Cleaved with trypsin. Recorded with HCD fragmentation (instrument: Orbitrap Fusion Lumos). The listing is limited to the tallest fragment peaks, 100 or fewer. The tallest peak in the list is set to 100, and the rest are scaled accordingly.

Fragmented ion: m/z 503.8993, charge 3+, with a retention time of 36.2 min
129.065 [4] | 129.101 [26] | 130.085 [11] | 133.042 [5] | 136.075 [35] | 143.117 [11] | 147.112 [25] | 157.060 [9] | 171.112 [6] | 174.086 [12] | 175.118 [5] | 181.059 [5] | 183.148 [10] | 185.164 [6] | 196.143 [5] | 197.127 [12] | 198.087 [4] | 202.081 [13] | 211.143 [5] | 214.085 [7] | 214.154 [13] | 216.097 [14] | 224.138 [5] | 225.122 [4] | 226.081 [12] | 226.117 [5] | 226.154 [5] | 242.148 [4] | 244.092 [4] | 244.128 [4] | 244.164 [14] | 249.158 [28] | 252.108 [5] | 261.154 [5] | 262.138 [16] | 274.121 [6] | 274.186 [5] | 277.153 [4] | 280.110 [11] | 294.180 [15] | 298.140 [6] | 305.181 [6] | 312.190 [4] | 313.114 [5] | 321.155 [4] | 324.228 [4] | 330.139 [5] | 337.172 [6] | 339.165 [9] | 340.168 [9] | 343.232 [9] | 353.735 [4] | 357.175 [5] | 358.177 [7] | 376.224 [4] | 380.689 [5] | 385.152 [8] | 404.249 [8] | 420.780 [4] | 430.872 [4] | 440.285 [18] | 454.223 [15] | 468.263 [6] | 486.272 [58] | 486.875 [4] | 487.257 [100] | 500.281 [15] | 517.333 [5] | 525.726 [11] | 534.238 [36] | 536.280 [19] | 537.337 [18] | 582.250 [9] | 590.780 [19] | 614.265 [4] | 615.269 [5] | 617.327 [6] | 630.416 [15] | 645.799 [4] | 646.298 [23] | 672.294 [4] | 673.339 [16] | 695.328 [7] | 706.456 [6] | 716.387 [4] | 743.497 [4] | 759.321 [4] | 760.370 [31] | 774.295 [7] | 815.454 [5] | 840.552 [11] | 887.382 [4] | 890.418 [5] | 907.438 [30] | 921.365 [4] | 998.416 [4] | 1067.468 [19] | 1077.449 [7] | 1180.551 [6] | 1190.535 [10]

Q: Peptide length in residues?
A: It contains 12 residues.

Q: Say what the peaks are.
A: 147.112 y1, 294.180 y2, 536.280 y4, 673.339 y5, 337.172 y5++, 760.370 y6, 380.689 y6++, 907.438 y7, 454.223 y7++, 1067.468 y8, 534.238 y8++, 1180.551 y9, 590.780 y9++, 202.081 b2, 330.139 b3, 129.101 y1-H2O, 130.085 y1-NH3, 277.153 y2-NH3, 890.418 y7-NH3, 525.726 y8-NH3++, 645.799 y10-H2O++, 646.298 y10-NH3++, 313.114 b3-NH3, 174.086 a2, 133.042 imm. C(cam)

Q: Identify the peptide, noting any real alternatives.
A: NSQLC(cam)FSHNQFK, probability 99%

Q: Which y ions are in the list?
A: y1, y2, y4, y5, y6, y7, y8 and y9.

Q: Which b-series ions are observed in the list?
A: b2 and b3.

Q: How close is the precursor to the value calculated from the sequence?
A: The error is -4.6 ppm relative to the theoretical m/z of 503.9016.

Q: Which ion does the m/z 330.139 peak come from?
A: At m/z 330.139 the ion is b3, which denotes the first 3 residues (NSQ), charge 1+.